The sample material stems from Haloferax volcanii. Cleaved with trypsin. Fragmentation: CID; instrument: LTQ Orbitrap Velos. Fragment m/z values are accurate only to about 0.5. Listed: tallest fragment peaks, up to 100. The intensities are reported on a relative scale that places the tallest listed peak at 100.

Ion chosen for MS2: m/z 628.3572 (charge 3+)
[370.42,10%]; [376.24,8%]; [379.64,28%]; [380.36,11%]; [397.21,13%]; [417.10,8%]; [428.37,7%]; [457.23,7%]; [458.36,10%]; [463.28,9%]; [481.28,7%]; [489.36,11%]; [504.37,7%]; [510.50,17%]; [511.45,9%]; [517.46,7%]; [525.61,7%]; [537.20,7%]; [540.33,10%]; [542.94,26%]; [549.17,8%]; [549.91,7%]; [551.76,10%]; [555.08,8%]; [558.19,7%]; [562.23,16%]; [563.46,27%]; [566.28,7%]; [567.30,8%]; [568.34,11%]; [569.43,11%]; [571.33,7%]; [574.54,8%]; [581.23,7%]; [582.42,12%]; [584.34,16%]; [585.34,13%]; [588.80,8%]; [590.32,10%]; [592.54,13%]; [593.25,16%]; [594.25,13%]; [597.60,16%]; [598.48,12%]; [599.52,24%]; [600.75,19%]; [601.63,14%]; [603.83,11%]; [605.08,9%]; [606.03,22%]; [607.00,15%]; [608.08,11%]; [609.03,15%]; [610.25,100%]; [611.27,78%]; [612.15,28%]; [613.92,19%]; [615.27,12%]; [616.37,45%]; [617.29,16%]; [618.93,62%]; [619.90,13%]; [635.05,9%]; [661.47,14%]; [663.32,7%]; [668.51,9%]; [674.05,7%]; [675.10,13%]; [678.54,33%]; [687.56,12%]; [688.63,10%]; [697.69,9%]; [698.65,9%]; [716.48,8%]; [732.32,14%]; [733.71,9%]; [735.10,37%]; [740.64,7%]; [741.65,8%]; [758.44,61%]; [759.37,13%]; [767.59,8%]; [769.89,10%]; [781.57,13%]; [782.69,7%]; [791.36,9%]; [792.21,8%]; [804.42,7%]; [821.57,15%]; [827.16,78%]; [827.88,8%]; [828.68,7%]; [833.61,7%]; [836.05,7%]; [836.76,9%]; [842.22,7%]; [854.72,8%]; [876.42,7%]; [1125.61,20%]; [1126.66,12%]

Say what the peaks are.
- 489.36: y4
- 590.32: y5 +T
- 661.47: y6 +A
- 758.44: y7 +P
- 551.76: y11 2+
- 687.56: y14 2+ +SAL
- 836.05: y17 2+ +ALL
- 397.21: b4
- 510.50: b5 +L
- 597.60: b6 +S
- 668.51: b7 +A
- 781.57: b8 +L
- 1125.61: b12
- 563.46: b12 2+
- 741.65: b16 2+
- 678.54: y14-H2O 2+
- 735.10: y15-H2O 2+
- 827.16: y17-H2O 2+
- 759.37: y7 isotope
- 782.69: b8 isotope
- 1126.66: b12 isotope

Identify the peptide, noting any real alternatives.
VIALLSALGEGTPATSINR
Assignment confidence: very high, 99%
Other possibilities: n/a